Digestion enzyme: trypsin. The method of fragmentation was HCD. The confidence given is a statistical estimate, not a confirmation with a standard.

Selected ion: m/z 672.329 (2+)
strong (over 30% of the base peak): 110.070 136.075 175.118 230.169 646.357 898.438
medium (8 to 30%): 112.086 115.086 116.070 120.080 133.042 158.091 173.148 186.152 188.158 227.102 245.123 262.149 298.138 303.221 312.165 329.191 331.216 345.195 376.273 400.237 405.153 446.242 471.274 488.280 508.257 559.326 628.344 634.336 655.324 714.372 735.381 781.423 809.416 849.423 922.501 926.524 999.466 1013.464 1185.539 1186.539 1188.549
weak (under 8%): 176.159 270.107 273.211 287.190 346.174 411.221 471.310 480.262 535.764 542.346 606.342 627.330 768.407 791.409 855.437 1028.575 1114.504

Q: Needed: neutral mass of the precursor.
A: 1342.643 Da, found by subtracting 1.00728 from the m/z and multiplying the difference by 2.

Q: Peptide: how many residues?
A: Length: 9 residues.

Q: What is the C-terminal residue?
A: Arginine (R).

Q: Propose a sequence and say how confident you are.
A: [TMT6plex]-DYFISC[Carbamidomethyl]PGR
Probability correct: 0.99

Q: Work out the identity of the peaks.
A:
112.086 imm(R-NH3)
120.080 imm(F)
133.042 imm(C(cam))
136.075 imm(Y)
158.091 y1-NH3
175.118 y1
230.169 whole tag
312.165 y3-NH3
329.191 y3
345.195 b1
480.262 a2
508.257 b2
627.330 a3
655.324 b3
768.407 b4
855.437 b5
999.466 y8

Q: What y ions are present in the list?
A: y1, y3 and y8.

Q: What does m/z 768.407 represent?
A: Ion: b4. m/z: 768.407. Corresponds to the first 4 residues (DYFI), charge 1+.